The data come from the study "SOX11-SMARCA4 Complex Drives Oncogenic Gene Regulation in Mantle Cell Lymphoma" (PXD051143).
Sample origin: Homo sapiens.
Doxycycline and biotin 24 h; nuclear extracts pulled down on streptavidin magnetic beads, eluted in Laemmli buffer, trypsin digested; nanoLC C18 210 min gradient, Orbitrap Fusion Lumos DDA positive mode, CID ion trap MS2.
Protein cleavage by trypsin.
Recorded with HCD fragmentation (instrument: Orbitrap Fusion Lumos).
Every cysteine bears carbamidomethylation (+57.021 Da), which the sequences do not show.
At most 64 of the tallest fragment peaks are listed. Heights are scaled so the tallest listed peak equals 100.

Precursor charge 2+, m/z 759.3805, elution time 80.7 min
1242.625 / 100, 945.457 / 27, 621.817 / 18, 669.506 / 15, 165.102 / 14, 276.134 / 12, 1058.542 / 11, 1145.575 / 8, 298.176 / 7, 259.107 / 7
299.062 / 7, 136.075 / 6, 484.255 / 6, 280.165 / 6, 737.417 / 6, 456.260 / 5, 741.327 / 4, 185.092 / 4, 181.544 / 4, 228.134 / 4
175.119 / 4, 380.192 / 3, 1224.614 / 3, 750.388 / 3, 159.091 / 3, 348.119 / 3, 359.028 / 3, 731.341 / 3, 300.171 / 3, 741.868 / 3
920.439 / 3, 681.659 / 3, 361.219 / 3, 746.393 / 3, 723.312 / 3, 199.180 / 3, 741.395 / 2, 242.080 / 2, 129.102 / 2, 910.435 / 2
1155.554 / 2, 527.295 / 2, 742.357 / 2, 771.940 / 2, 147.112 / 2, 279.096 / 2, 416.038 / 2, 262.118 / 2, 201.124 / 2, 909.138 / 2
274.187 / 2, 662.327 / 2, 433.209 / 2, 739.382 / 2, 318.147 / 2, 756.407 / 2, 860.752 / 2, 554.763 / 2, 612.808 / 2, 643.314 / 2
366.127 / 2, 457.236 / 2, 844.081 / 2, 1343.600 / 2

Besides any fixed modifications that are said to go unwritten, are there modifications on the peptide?
Nope.

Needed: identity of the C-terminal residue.
The residue is arginine (R).

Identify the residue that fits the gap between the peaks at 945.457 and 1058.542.
The residue matching the gap of 113.085 is leucine or isoleucine (L/I), residue mass 113.084.

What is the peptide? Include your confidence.
1) FQPSLWPWDSVR | 99%

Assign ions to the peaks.
159.091 W immonium; 175.119 y1; 185.092 internal-PS; 201.124 internal-SL; 259.107 b2-NH3; 274.187 y2; 276.134 b2; 280.165 internal-PSL-H2O; 298.176 internal-PSL; 300.171 internal-LW; 361.219 y3; 380.192 y6^2; 484.255 internal-PSLW; 612.808 y10-H2O^2; 621.817 y10^2; 662.327 y5; 742.357 b6-NH3; 945.457 y7; 1058.542 y8; 1145.575 y9; 1224.614 y10-H2O; 1242.625 y10

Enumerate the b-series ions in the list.
b2.

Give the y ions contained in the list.
y1, y2, y3, y5, y6, y7, y8, y9 and y10.

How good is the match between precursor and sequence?
That is an error of +0.1 ppm, since the calculated m/z is 759.3804.

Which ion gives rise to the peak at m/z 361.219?
Peak m/z 361.219 -> y3: the last 3 residues (SVR), charge 1+.